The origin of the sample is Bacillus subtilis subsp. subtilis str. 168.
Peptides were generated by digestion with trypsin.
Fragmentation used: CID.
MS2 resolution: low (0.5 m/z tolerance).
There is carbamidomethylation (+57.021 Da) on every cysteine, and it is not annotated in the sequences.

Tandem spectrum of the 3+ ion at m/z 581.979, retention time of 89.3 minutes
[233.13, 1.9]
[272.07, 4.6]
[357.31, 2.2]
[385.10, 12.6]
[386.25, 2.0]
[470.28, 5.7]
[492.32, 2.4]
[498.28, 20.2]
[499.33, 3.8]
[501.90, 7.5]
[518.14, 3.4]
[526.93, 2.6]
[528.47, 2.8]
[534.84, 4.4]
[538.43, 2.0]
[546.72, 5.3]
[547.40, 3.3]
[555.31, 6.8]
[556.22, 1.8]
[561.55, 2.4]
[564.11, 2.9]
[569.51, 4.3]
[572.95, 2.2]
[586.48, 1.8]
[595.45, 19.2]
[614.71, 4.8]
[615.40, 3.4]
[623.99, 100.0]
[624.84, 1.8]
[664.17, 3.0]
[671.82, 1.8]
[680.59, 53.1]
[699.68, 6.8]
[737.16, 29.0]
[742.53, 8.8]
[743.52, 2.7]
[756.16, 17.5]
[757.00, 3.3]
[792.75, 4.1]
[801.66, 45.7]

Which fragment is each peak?
623.99 = y11++, 680.59 = y12++, 801.66 = y14++, 737.16 = y13++, 498.28 = b5, 595.45 = y10++, 385.10 = b4, 742.53 = y6, 501.90 = b10++, 555.31 = b6, 546.72 = y9++, 272.07 = b3, 499.33 = b5 iso1, 743.52 = y6 iso1, 492.32 = y4, 556.22 = b6 iso1

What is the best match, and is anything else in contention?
{"AAELIGPHNVYSFGIR": "near certain, 99%"}

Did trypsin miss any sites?
Count: 0.

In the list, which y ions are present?
y4, y6, y9, y10, y11, y12, y13 and y14.